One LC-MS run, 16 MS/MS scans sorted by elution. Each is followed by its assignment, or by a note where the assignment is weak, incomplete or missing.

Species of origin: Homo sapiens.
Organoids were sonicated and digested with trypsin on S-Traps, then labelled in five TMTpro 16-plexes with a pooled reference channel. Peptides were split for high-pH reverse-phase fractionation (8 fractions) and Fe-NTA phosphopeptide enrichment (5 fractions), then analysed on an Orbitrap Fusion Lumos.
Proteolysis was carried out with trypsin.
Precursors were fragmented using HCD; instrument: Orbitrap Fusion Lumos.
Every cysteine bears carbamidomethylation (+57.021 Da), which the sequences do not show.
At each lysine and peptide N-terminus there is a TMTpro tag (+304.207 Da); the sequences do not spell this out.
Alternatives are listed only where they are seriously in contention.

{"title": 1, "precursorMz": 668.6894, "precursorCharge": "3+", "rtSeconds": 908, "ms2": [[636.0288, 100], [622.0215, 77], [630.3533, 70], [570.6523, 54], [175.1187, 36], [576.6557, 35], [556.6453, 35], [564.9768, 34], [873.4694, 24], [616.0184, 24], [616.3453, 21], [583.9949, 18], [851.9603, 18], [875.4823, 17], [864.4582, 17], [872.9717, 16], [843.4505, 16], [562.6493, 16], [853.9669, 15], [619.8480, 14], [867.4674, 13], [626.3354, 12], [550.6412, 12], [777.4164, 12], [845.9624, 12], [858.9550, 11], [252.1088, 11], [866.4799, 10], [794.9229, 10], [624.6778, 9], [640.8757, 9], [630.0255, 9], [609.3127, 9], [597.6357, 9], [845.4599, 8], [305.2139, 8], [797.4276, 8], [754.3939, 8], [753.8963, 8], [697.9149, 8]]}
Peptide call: not identified

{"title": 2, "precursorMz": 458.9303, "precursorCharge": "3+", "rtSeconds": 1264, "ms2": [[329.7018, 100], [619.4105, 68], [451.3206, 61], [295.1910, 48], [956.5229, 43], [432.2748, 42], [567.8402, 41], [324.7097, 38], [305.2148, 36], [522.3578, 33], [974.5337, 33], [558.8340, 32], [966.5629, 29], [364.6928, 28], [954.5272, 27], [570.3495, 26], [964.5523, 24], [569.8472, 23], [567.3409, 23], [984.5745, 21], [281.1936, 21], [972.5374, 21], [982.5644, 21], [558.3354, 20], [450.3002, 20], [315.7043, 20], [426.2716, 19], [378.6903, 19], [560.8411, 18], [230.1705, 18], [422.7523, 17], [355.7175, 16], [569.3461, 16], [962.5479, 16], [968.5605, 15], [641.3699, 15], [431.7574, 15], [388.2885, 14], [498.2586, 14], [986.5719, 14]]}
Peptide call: no reliable match

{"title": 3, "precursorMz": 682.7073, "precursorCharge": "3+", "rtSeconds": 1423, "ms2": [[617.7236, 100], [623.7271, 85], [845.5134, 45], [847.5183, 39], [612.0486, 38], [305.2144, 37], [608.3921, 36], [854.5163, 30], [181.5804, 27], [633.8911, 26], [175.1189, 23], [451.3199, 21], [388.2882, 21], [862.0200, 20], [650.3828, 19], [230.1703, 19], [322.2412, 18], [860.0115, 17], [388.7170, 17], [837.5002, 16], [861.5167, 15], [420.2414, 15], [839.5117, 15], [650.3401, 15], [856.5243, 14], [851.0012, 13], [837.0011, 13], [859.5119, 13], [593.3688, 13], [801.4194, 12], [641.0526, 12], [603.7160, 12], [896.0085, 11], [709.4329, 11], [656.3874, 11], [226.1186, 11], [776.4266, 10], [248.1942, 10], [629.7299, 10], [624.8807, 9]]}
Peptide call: unidentified

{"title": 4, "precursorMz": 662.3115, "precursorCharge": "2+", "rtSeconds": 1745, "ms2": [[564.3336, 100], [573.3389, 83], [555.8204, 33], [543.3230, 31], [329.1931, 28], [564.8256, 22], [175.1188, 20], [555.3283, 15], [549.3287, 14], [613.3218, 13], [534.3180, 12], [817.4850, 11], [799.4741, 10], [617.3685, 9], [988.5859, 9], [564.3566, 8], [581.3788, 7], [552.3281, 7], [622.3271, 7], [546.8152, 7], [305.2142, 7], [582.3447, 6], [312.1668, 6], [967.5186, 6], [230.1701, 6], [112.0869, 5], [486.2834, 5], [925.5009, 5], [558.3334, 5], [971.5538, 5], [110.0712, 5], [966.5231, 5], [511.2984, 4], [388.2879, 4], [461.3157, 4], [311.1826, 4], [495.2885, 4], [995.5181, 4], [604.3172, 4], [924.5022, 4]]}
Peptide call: unidentified

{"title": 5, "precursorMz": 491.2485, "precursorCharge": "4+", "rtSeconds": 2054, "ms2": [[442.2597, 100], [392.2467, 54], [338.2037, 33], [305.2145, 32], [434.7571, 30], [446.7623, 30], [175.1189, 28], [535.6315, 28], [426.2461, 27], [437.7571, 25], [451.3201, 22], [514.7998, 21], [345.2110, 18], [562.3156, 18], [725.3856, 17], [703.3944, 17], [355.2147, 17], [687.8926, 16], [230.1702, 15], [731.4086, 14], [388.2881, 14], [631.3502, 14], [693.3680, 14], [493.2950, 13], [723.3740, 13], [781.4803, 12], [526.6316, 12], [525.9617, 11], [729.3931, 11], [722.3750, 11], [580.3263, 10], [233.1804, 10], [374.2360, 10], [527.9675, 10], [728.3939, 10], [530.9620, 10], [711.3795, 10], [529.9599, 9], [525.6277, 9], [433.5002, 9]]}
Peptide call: no reliable match

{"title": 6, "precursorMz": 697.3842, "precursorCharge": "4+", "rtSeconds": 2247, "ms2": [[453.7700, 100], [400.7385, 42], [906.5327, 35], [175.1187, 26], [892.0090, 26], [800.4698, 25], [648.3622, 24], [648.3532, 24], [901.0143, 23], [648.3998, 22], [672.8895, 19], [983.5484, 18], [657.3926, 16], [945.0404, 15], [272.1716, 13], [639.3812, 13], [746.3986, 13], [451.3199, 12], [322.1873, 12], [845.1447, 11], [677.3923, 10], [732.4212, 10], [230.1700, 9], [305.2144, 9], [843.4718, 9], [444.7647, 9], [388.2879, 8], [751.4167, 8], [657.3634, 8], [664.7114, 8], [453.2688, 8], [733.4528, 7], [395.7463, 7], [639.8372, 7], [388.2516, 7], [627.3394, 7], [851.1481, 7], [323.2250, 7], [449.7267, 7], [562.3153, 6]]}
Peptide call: unidentified

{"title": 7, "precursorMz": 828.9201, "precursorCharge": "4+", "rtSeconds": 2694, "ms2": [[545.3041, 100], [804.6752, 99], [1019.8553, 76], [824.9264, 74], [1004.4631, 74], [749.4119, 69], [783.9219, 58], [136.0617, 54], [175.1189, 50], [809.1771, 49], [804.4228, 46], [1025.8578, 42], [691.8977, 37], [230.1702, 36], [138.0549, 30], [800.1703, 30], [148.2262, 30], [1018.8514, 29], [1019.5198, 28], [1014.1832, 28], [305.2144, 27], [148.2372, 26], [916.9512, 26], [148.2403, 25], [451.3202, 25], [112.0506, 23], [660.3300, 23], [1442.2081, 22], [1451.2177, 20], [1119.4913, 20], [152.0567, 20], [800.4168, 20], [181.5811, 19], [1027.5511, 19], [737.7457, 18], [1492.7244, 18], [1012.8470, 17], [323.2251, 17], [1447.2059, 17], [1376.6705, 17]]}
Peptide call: unknown

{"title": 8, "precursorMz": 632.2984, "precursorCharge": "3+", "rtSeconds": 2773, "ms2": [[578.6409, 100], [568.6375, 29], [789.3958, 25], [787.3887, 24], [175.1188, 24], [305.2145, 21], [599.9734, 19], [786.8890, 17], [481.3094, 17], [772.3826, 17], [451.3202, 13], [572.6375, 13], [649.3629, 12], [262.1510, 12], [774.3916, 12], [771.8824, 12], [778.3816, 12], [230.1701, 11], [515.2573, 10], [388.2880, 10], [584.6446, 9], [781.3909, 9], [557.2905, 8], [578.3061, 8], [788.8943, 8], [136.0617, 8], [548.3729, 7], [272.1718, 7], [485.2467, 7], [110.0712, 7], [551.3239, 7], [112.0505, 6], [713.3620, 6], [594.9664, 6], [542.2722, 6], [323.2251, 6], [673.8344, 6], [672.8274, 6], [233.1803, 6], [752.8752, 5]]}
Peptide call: unknown

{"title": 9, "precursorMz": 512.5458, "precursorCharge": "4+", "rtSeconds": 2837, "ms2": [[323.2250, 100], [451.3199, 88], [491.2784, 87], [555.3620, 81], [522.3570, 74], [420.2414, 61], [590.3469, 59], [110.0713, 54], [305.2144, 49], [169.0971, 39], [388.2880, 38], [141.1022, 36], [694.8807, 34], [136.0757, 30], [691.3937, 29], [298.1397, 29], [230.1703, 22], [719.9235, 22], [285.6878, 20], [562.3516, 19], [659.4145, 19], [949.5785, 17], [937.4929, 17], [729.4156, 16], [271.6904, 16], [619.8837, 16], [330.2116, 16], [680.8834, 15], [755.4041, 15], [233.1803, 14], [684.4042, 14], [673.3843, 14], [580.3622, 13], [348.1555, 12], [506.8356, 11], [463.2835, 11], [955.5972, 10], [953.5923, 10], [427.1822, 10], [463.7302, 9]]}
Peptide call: unidentified

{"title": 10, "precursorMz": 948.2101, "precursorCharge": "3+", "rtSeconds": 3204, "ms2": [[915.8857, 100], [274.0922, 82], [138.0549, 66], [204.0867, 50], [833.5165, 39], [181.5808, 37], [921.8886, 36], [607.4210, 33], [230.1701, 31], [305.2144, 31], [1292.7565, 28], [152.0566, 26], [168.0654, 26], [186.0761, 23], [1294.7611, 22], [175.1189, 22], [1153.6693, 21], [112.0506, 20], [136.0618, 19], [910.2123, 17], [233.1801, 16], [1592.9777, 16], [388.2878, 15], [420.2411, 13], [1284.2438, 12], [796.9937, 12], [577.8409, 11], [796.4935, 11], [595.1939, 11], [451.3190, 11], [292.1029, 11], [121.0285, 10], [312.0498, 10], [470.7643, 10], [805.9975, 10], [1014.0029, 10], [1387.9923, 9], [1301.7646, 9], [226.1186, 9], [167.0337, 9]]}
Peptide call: no reliable match

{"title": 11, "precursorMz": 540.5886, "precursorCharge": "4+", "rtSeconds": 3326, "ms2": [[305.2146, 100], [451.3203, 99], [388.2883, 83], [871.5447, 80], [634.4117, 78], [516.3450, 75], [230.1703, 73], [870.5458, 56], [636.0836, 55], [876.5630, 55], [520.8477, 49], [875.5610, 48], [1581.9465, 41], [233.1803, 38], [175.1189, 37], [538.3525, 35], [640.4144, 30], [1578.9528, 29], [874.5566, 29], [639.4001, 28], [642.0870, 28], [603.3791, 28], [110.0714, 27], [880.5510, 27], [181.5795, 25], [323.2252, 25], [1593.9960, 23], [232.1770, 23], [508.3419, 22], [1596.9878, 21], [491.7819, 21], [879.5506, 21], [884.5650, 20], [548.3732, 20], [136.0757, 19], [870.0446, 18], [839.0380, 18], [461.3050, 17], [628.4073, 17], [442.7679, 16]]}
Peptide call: KKAS[+79.9663]LTSK
Estimated confidence: 60%
Other candidates: nothing close
Matched peaks:
cleaved tag: 305.2146
y1: 451.3203
y2: 538.3525
y3: 639.4001

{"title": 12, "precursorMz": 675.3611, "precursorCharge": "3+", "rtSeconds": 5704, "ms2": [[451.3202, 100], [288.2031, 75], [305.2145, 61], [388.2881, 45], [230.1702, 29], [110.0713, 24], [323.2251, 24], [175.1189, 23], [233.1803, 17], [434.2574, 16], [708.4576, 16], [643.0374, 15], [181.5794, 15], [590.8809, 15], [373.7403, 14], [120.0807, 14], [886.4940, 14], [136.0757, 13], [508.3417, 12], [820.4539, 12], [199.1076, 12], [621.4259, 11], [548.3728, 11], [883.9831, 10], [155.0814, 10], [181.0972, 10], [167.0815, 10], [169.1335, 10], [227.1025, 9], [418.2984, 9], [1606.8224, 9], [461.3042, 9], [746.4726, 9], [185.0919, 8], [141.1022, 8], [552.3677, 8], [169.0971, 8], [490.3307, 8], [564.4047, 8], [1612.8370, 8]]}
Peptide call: no confident match

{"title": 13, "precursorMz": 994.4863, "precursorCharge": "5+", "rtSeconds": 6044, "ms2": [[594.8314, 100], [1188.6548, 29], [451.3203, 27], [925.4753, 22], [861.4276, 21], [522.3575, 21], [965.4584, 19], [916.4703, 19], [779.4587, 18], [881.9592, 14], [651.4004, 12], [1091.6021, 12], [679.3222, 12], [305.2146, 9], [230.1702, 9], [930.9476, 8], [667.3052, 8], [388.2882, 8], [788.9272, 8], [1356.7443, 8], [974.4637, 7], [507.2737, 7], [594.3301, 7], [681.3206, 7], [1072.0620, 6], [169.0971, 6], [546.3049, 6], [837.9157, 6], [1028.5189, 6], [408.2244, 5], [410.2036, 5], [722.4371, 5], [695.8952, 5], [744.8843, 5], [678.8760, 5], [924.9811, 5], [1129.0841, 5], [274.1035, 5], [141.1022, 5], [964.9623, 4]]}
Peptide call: unassigned

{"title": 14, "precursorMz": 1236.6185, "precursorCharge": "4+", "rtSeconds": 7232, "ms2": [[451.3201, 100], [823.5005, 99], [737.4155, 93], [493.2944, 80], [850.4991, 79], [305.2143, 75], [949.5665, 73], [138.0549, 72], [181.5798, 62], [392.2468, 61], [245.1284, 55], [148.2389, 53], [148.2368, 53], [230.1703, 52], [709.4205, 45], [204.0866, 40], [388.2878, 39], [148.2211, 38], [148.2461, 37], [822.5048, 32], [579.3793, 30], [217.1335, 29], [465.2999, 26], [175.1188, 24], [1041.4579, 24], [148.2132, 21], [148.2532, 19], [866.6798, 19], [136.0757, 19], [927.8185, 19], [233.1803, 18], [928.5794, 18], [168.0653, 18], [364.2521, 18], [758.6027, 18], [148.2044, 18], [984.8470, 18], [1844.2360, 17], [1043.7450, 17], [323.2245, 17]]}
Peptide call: STPFIVPSS[+79.9663]PTEQEGRQDKPM[+15.9949]DTSVLSEEGGEPFQK
Estimated confidence: 35%
Other candidates: STPFIVPSSPTEQEGRQDKPM[+15.9949]DTSVLS[+79.9663]EEGGEPFQK (prob. 5%); STPFIVPS[+79.9663]SPTEQEGRQDKPM[+15.9949]DTSVLSEEGGEPFQK (prob. 5%); STPFIVPSSPTEQEGRQDKPM[+15.9949]DTS[+79.9663]VLSEEGGEPFQK (prob. 5%)
Matched peaks, assuming the first:
internal PF-CO: 217.1335
internal PF: 245.1284
cleaved tag: 305.2143
a1: 364.2521
b1: 392.2468
y1: 451.3201
a2: 465.2999
b2: 493.2944
y2: 579.3793
y3-NH3: 709.4205
b4: 737.4155
a5: 822.5048
y4: 823.5005
b5: 850.4991
b6: 949.5665

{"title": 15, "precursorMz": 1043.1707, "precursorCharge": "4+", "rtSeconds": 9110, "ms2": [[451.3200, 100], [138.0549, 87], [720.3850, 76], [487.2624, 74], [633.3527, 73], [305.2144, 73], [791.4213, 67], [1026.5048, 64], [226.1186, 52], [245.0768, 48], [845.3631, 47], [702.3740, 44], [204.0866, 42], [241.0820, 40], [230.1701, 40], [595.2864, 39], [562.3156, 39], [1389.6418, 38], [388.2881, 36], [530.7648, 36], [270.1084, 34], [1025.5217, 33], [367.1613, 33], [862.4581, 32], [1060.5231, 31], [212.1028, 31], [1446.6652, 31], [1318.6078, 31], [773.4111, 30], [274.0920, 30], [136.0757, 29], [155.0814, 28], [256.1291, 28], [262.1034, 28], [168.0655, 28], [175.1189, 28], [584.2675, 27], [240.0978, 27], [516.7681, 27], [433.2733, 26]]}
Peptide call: no peptide assigned

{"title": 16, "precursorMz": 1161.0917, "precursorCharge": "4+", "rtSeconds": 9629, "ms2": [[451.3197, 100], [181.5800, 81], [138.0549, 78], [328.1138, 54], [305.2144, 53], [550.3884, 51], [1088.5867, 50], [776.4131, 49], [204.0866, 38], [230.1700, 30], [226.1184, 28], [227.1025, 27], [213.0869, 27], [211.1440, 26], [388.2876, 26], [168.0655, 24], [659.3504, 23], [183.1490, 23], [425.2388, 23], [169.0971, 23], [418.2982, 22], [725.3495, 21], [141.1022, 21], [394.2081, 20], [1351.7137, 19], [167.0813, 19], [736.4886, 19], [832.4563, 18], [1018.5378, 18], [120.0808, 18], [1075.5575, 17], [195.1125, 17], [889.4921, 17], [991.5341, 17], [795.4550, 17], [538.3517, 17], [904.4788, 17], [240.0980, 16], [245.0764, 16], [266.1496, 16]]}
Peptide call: no confident match